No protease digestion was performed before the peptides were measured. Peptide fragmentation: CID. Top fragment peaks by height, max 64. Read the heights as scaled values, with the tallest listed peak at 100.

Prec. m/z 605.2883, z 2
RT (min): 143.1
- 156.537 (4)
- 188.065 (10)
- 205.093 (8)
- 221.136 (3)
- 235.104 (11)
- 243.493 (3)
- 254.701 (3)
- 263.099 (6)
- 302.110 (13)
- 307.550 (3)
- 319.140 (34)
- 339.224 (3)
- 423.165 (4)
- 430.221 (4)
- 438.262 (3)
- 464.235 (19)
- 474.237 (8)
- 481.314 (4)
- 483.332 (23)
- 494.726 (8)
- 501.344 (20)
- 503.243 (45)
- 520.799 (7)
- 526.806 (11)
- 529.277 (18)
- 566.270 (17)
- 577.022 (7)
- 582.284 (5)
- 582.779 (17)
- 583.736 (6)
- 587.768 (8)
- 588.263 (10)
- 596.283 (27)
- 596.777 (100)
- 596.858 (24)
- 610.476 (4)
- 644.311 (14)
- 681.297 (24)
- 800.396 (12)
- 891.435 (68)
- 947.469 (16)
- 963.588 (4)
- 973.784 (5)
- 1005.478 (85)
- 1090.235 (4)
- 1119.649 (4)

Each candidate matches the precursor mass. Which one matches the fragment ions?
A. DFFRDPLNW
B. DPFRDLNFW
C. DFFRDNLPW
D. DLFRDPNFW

The answer is A.

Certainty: almost certain, 99%
Peak assignments: 319.140: y2+ +NW, 529.277: y4+ +PL, 644.311: y5+ +D, 800.396: y6+ +R, 947.469: y7+ +F, 474.237: y7++, 263.099: b2+ +DF, 566.270: b4+ +FR, 681.297: b5+ +D, 891.435: b7+ +PL, 1005.478: b8+ +N, 503.243: b8++, 302.110: y2-NH3+, 494.726: b8-NH3++, 235.104: a2+, 596.283: prec-H2O++, 596.777: prec-NH3++